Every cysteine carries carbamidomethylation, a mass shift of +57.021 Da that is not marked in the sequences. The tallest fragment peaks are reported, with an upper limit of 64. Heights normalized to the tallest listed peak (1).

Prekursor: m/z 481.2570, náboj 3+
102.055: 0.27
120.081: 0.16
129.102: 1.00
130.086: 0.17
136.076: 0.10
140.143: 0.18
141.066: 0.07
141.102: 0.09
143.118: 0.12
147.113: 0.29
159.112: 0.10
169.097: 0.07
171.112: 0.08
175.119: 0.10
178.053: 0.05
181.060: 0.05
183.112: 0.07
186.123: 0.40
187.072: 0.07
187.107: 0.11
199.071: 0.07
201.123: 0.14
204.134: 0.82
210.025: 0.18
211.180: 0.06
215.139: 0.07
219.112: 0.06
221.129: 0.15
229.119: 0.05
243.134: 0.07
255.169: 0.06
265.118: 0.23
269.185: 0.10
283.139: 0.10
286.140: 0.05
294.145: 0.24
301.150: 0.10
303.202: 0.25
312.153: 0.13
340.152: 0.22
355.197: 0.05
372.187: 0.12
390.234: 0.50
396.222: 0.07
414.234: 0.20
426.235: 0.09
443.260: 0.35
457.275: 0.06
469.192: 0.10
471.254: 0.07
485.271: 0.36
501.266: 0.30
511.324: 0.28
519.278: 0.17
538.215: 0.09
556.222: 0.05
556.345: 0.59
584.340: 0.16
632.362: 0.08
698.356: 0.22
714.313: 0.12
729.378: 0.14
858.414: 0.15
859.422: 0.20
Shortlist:
#1 LGKDAVED[Dehydrated]LESVGK | 85%
#2 something unlisted | 15%
Chemical formula: C62H104N16O23
Monoisotopic mass: 1440.7460 Da
Error: +2.2 ppm
Backbone bonds with an ion: 11 of 13
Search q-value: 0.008
Organism: Homo sapiens
Measured neutral mass: 1440.749 Da
Residues whose order the peaks leave open: L1-G2, K3-D4
Identified fragments: [(102.06, "imm(E)"), (129.10, "y1-H2O"), (130.09, "y1-NH3"), (141.10, "b3-H2O++"), (143.12, "a2"), (147.11, "y1"), (171.11, "b2"), (186.12, "y2-H2O"), (187.11, "y2-NH3"), (204.13, "y2"), (286.14, "DAV internal"), (301.15, "GKD internal"), (303.20, "y3"), (340.15, "ED[Dehydrated]L internal"), (372.19, "GKDA internal"), (390.23, "y4"), (396.22, "b4-H2O"), (414.23, "b4"), (457.28, "a5"), (469.19, "ED[Dehydrated]LE internal"), (485.27, "b5"), (501.27, "y5-H2O"), (519.28, "y5"), (556.35, "a6"), (584.34, "b6"), (632.36, "y6"), (729.38, "y7"), (858.41, "y8")]

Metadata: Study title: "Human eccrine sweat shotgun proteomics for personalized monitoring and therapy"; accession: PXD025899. The sample was taken from Homo sapiens. Conditions of this sample: material: eccrine sweat; clinical group: healthy. The proteins underwent trypsin digestion. Tandem mass spectra were obtained on Q Exactive Plus. Note that fragments of known charge are reported as if singly charged.